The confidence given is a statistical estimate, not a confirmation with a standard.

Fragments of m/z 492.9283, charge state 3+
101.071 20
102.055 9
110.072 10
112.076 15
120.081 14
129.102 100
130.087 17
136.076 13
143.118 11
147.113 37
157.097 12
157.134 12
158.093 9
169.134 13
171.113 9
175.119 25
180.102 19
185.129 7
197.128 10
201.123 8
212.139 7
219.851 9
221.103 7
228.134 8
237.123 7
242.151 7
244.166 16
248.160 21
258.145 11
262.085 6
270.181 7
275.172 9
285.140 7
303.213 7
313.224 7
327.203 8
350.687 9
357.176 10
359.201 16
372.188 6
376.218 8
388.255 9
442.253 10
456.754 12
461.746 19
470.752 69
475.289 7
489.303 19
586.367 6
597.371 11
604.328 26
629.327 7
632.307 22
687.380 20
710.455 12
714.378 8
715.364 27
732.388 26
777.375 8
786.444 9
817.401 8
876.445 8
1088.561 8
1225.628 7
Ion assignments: 129.102 y1-H2O, 147.113 y1, 715.364 y6-NH3, 732.388 y6, 604.328 y5, 632.307 b5, 248.160 y2, 101.071 imm Q, 489.303 y4, 180.102 y3-NH3++, 130.087 y1-NH3, 197.128 b2-CH4SO, 357.176 int NEI, 102.055 imm E, 714.378 y6-H2O, 1088.561 y9, 376.218 y3, 372.188 int KNE
First choice: IM(+15.99)KNEIQDLQTK
Confidence in the match: high
Modified residues: oxidation on M2 | Elemental formula: C62H109N17O22S | Backbone bonds with an ion: 8 of 11 | Protein match: Guanylate-binding protein 1 (GBP1, P32455) | Location: 571-582 | Organism: Homo sapiens | Measured neutral mass: 1475.763 Da

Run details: Organism of origin: Homo sapiens. Cleaved with trypsin. Spectra were recorded on Q Exactive HF using HCD fragmentation.